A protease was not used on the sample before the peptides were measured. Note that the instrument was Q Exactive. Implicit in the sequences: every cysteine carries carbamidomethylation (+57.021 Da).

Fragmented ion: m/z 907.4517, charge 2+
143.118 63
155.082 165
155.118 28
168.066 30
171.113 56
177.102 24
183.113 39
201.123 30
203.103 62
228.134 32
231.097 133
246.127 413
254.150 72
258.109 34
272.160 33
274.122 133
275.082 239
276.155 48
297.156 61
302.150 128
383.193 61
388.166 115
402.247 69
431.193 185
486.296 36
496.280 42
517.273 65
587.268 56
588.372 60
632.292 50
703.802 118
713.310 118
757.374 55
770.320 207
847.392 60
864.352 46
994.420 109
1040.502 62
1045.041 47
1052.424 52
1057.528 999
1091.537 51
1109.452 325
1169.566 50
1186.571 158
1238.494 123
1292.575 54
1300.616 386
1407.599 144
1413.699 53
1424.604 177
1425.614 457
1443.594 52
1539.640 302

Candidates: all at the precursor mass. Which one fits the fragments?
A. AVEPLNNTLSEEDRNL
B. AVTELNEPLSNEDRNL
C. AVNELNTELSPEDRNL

B, peptide AVTELNEPLSNEDRNL. Matching the b and y ions to the spectrum gives 3 for A, 10 for B and 3 for C.

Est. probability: 99%
Ions assigned: 143.118 -> a2 | 171.113 -> b2 | 228.134 -> y2-H2O | 254.150 -> b3-H2O | 272.160 -> b3 | 383.193 -> b4-H2O | 402.247 -> y3 | 496.280 -> b5-H2O | 517.273 -> y4 | 757.374 -> b7 | 847.392 -> y7 | 1040.502 -> y9-NH3 | 1057.528 -> y9 | 1186.571 -> y10 | 1300.616 -> y11 | 1413.699 -> y12